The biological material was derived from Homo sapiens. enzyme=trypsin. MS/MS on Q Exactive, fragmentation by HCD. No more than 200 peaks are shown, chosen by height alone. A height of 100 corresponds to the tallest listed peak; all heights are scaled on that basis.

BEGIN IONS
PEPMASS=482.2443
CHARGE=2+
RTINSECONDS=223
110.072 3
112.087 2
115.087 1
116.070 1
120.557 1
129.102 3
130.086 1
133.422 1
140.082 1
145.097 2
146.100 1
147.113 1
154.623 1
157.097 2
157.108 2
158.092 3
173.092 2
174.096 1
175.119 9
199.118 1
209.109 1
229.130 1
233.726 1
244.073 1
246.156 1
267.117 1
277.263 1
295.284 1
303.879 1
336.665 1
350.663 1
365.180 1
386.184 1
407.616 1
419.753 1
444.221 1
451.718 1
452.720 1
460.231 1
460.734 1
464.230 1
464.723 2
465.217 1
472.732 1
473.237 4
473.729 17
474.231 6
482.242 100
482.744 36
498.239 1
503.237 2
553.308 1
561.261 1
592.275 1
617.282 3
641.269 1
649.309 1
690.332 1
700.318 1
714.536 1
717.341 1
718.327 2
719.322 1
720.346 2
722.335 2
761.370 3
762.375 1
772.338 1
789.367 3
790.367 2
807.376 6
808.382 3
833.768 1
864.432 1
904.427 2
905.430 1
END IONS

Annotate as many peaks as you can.
ion	m/z
y1	175.119
y2	246.156
y6	649.309
y7	720.346
y8	807.376
b5	503.237
b6	617.282
b7	718.327
b8	789.367
y1-H2O	157.108
y1-NH3	158.092
y2-NH3	229.130
y4-NH3	444.221
b7-H2O	700.318
b7-H2O++	350.663
b8-NH3	772.338
b8-H2O++	386.184
a7	690.332
a8	761.370
parent-H2O++	473.237
parent-NH3++	473.729
parent++	482.242
internal-TA-CO	145.097
internal-TA	173.092
imm. R-NH3	112.087
internal-TA-CO M+1	146.100
internal-TA M+1	174.096
parent-NH3++ M+1	474.231
parent++ M+1	482.744
a8 M+1	762.375
b8 M+1	790.367
y8 M+1	808.382

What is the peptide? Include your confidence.
1. RSAGMNTAR - very strong, 99%